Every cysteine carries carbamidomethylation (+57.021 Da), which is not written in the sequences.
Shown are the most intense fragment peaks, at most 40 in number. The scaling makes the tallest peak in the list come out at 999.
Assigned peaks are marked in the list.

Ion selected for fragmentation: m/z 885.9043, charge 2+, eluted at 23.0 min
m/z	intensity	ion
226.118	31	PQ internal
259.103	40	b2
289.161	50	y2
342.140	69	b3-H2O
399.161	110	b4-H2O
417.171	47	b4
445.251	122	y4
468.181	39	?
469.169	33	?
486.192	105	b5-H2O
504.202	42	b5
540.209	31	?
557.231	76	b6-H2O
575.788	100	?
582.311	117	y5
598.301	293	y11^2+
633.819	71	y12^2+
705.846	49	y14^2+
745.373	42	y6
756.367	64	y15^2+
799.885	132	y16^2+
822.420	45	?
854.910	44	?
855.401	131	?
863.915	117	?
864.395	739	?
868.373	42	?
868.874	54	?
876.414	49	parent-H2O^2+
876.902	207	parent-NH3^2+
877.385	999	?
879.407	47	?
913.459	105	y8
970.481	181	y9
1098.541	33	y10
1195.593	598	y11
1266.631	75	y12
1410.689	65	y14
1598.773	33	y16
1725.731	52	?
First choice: (carb)-QSTGSAPQGPAYHGVNR picked at isotope +1 (confidence 90%)
Molecular formula: C73H112N26O26; Theoretical neutral mass: 1768.8241 Da; Protein: AT-rich interactive domain-containing protein 1A (ARID1A, O14497); Residues: 1512-1528; Species: Homo sapiens; Neutral mass: 1769.794 Da (M+1 peak); Order not shown by the fragments: P10-A11, G14-V15, N16-R17

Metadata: In terms of species, the sample is from Homo sapiens. Proteolysis was carried out with trypsin. Fragmentation = HCD.